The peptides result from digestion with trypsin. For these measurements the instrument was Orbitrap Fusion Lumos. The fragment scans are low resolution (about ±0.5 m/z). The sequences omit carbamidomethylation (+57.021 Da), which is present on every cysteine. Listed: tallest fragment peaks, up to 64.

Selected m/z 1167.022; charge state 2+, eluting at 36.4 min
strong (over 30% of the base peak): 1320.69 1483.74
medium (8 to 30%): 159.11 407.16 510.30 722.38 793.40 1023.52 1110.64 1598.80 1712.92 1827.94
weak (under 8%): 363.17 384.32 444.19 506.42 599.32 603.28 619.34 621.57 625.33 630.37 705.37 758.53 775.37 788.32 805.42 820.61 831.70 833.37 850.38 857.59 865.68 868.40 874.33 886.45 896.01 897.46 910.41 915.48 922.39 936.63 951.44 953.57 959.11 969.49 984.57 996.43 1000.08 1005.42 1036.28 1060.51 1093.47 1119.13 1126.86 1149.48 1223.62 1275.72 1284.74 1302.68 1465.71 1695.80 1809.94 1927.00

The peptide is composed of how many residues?
Residues: 20.

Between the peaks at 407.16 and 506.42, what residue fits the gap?
With a residue mass of 99.07, valine (V) matches the gap of 99.26.

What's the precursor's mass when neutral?
Computed: 2332.029 Da. Method: (m/z − 1.00728) × 2.

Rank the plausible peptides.
* GYWVDNDYPLSTEAPDFTSR: 99%

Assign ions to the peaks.
159.11 (immonium W), 363.17 (y3), 407.16 (b3), 506.42 (b4), 510.30 (y4), 603.28 (b5-18), 625.33 (y5), 705.37 (y6-17), 722.38 (y6), 775.37 (y7-18), 793.40 (y7), 833.37 (b7-17), 850.38 (b7), 922.39 (y8), 996.43 (b8-17), 1005.42 (y9-18), 1023.52 (y9), 1093.47 (b9-17), 1110.64 (y10 or b9), 1302.68 (y12-18), 1320.69 (y12), 1465.71 (y13-18), 1483.74 (y13), 1598.80 (y14), 1695.80 (y15-17), 1712.92 (y15), 1809.94 (y16-18), 1827.94 (y16), 1927.00 (y17)

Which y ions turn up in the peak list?
y3, y4, y5, y6, y7, y8, y9, y12, y13, y14, y15, y16 and y17.

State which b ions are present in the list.
b3, b4 and b7.

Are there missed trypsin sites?
No missed cleavages.

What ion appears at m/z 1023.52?
m/z 1023.52 corresponds to y9, i.e. the last 9 residues (TEAPDFTSR), charge 1+.